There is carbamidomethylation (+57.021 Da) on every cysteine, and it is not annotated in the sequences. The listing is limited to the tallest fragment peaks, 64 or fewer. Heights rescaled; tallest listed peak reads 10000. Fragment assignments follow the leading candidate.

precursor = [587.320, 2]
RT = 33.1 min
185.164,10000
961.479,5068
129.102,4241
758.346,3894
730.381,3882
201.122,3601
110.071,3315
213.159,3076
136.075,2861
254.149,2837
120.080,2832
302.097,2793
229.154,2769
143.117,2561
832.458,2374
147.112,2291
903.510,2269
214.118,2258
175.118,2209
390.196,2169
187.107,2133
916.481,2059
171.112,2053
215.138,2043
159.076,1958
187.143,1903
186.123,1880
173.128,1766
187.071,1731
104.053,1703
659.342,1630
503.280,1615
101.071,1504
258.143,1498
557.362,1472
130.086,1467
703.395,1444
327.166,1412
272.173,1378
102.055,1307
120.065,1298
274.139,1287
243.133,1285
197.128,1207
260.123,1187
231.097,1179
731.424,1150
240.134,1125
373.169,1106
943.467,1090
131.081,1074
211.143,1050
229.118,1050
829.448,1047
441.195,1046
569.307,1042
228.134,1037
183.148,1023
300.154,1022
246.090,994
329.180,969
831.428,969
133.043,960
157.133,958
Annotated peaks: 102.06 [imm(E)]; 129.10 [y1-H2O]; 130.09 [y1-NH3]; 147.11 [y1]; 185.16 [a2]; 213.16 [b2]; 258.14 [y2-H2O]; 373.17 [y3-NH3]; 390.20 [y3]; 503.28 [y4]; 703.40 [y6]; 943.47 [y8-H2O]; 961.48 [y8]
First choice: VIEESLINEK (confidence 0.99)
Calculated monoisotopic mass: 1172.6289 Da; Matched intensity: 29%; Bond coverage: 5 of 9; From protein: Methyltransferase-like protein 27 (LOC116301139, A0A6P8IHB2); Protein positions: 166-175; Measured neutral mass: 1172.625 Da; Specificity: one end was not made by the enzyme; Order taken from the database: V1-I2, S5-L6, N8-E9

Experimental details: The sample derives from Actinia fragacea. Experimental condition: extract: SDT buffer protein extract, trypsin digest. Proteolysis was carried out with trypsin. MS instrument: Q Exactive HF | fragmentation: HCD.